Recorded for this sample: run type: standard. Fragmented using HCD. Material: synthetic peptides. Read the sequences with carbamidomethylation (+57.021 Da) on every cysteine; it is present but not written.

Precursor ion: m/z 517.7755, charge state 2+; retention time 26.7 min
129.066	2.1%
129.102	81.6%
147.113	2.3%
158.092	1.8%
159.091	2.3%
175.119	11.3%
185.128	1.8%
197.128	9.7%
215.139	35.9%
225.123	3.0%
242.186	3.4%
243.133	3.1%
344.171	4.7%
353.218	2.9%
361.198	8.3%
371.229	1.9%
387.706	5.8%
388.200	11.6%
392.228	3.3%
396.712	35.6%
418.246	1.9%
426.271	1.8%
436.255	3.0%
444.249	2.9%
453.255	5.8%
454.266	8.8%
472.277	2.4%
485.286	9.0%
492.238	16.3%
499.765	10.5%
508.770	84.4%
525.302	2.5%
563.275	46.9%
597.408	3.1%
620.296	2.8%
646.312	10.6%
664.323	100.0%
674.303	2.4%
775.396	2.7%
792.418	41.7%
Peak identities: 175.119 (y1 +R) | 361.198 (y2 +W) | 492.238 (y3 +M) | 563.275 (y4 +A) | 664.323 (y5 +T) | 792.418 (y6 +K) | 396.712 (y6^2+) | 453.255 (y7^2+ +I) | 243.133 (b2 +EI) | 371.229 (b3 +K) | 472.277 (b4 +T) | 158.092 (y1-NH3) | 344.171 (y2-NH3) | 646.312 (y5-H2O) | 775.396 (y6-NH3) | 387.706 (y6-H2O^2+) | 388.200 (y6-NH3^2+) | 444.249 (y7-H2O^2+) | 225.123 (b2-H2O) | 353.218 (b3-H2O) | 454.266 (b4-H2O) | 525.302 (b5-H2O) | 215.139 (a2) | 508.770 (prec-H2O^2+) | 242.186 (int. IK) | 159.091 (immonium W)
Shortlist:
1. EIKTAMWR [high]
PTMs: none | Calculated mass: 1033.5379 Da | Error: -1.4 ppm | Share of listed intensity explained: 77% | Bonds covered: 7 of 7 | Order not fixed by the main ion series: none